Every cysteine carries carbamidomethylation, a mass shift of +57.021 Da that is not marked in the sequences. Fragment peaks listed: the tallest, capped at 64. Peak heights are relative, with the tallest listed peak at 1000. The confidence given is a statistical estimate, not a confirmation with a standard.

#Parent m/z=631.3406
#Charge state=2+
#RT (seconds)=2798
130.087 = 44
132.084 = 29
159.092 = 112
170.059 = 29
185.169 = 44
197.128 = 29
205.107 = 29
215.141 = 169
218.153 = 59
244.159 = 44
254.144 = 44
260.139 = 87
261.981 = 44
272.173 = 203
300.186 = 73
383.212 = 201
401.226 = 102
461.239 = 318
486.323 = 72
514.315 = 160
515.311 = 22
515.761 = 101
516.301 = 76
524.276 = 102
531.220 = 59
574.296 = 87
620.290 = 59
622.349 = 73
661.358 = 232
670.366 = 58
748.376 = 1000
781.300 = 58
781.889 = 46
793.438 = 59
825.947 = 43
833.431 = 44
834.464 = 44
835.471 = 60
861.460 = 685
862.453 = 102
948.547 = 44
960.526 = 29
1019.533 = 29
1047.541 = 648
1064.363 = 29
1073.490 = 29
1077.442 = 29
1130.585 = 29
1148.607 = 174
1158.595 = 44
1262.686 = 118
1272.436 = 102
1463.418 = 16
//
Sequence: ITWISSLGGEAK
Reliability: confident, 99%
Monoisotopic mass: 1260.6714 Da | Precursor error: -3.8 ppm | Matched intensity: 71% | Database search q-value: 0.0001 | Neutral mass: 1260.667 Da | Order taken from the database: S6-L7, G8-E10, A11-K12
Assignments:
  130.09 y1-NH3
  159.09 imm. W
  197.13 b2-H2O
  215.14 b2
  218.15 y2
  383.21 b3-H2O
  401.23 b3
  461.24 y5
  514.32 b4
  515.31 b4 13C
  515.76 y10-NH3++
  524.28 y10++
  622.35 precursor-H2O++
  661.36 y7
  670.37 b6-H2O
  748.38 y8
  861.46 y9
  862.45 y9 13C
  1047.54 y10
  1130.59 y11-H2O
  1148.61 y11

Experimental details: The protease here was trypsin.